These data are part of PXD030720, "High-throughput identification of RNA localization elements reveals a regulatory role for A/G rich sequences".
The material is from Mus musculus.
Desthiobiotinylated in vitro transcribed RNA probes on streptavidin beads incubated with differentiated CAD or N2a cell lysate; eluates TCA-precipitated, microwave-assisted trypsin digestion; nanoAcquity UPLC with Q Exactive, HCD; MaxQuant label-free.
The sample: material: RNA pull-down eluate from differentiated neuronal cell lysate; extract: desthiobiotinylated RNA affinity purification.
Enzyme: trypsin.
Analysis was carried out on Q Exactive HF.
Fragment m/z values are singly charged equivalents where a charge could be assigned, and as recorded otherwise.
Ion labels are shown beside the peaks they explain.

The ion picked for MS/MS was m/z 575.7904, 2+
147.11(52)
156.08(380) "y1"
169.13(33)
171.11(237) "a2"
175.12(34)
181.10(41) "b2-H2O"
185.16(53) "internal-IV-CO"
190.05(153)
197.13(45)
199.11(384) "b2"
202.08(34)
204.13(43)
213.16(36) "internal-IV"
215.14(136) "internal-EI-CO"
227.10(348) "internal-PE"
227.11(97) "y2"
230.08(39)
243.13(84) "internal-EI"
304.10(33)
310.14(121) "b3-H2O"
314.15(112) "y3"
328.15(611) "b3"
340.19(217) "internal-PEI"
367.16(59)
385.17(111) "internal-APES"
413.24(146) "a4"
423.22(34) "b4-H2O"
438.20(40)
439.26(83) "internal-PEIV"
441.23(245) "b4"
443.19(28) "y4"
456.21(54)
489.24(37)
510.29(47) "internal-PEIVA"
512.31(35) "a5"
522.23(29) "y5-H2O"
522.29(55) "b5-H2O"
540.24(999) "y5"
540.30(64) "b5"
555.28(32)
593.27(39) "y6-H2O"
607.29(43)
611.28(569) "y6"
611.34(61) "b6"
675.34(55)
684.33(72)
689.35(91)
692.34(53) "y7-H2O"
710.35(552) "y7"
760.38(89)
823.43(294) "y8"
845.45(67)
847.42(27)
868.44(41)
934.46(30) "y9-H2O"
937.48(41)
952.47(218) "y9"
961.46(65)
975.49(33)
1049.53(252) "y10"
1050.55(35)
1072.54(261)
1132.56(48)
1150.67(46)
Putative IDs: {"TPEIVAPESAH": "high"}
Calculated mass: 1149.5666 Da
Explained intensity: 80%
Bonds covered: 10 of 10
Observed mass: 1149.566 Da
Cleavage: one end was not made by the enzyme